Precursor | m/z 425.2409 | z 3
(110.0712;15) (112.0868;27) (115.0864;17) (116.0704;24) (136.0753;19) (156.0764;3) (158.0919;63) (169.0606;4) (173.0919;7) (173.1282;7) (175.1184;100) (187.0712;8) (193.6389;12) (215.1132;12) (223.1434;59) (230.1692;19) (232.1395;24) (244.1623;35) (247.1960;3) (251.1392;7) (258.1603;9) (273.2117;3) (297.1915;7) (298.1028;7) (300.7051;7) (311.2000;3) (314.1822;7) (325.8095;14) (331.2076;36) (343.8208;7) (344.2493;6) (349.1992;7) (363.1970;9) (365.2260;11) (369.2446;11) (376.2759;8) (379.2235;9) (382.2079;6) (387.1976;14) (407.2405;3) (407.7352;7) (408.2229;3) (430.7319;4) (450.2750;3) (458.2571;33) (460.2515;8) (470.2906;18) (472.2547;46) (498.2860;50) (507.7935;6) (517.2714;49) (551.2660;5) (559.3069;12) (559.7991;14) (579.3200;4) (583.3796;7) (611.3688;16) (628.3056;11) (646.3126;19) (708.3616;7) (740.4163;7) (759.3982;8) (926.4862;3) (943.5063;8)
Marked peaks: 175.12 y1; 232.14 y2; 331.21 y3; 460.25 y4; 517.27 y5; 646.31 y6; 759.40 y7; 193.64 b1²⁺; 258.16 b2²⁺; 379.22 b4²⁺; 407.74 b5²⁺; 943.51 b6; 472.25 b6²⁺; 158.09 y1-NH3; 215.11 y2-NH3; 314.18 y3-NH3; 628.31 y6-H2O; 498.29 b2-NH3; 611.37 b3-NH3; 740.42 b4-NH3; 169.06 int EG-H2O; 187.07 int EG; 112.09 immonium R-NH3; 230.17 whole tag
Peptide: [TMT6plex]-RELEGEVGR [high, 99%]
Mods: a TMT 6/10/11-plex tag on the N-terminus; Mass error: +1.5 ppm; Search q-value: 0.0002; Protein match: Uncharacterized protein (CHLRE_06g308000v5, A0A2K3DRH4); Order taken from the database: none

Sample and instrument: This sample is of Chlamydomonas reinhardtii origin. Sample details: method: TMT 6-plex, Q Exactive Plus. Proteins were cut into peptides with trypsin. Which fragmentation method? HCD.